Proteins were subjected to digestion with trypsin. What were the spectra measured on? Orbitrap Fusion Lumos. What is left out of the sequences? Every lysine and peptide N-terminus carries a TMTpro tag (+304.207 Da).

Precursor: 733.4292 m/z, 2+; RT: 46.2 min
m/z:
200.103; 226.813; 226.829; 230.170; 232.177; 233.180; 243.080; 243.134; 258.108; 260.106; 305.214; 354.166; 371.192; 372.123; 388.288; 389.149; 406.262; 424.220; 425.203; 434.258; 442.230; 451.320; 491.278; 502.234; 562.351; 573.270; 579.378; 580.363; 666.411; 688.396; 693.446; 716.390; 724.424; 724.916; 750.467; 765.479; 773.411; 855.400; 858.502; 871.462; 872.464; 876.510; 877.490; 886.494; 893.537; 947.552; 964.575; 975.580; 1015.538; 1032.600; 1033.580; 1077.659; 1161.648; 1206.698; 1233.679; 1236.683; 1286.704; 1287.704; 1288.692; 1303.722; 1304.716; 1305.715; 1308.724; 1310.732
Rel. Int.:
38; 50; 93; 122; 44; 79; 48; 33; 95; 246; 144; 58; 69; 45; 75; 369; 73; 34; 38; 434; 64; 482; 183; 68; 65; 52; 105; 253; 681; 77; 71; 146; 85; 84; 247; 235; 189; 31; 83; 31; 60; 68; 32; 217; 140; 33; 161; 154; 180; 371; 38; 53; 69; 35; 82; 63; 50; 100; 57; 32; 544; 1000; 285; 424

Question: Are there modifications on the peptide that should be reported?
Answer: No modification to report.

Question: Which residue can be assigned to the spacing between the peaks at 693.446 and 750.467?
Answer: A difference of 57.021 is observed; it matches glycine (G), residue mass 57.021.

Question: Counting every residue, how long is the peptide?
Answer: Number of residues: 8.

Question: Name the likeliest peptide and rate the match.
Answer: EGPQGIEK - 99%

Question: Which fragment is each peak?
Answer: 305.214 is tag ion, 406.262 is a1+, 434.258 is b1+, 451.320 is y1+, 491.278 is b2+, 562.351 is y2-H2O+, 580.363 is y2+, 688.396 is a4+, 693.446 is y3+, 716.390 is b4+, 724.424 is parent-H2O++, 724.916 is parent-NH3++, 750.467 is y4+, 773.411 is b5+, 858.502 is a6+, 886.494 is b6+, 975.580 is y6+, 1015.538 is b7+, 1032.600 is y7+

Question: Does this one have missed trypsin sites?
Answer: None present.

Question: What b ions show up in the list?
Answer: b1, b2, b4, b5, b6 and b7.